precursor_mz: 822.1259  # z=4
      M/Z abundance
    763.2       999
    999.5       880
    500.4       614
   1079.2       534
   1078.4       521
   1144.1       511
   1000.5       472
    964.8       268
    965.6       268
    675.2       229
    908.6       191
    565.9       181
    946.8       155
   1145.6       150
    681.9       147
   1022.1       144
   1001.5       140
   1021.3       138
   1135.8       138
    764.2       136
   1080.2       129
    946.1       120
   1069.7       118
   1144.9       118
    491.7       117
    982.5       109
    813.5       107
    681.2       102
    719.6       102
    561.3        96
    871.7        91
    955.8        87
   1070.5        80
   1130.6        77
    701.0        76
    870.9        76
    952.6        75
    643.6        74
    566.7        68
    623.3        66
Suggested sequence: ADN[Deamidated]NFNKEQQN[Deamidated]AFYEILNMPNLNEEQR
P(correct): 10%
Could also be: ADNN[Deamidated]FNKEQQN[Deamidated]AFYEILNMPNLNEEQR (prob. 10%); ADNNFN[Deamidated]KEQQN[Deamidated]AFYEILNMPNLNEEQR (prob. 10%); ADN[Deamidated]N[Deamidated]FNKEQQNAFYEILNMPNLNEEQR (prob. 10%); another sequence or form (prob. 60%)
Fragment annotation, taking the likeliest candidate: y8²⁺ at 500.4; y4 at 561.3; y9²⁺ at 565.9; y5 at 675.2; b15²⁺ or y22³⁺ at 908.6; y15²⁺ or b16-H2O²⁺ at 955.8; b16²⁺ at 964.8; y8 at 999.5; y8 13C at 1000.5; b18-H2O²⁺ at 1069.7; b18²⁺ at 1078.4; y9 at 1130.6; b19²⁺ at 1144.1

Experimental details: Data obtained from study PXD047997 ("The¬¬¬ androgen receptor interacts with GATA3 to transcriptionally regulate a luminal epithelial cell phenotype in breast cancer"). The material is from Homo sapiens. Sample details: material: breast cancer cell line chromatin; extract: chromatin immunoprecipitation (RIME). Proteolysis was carried out with trypsin. MS2 spectra: CID, acquired on LTQ Orbitrap Velos. Fragments were measured at unit resolution, so match them within 0.5 m/z.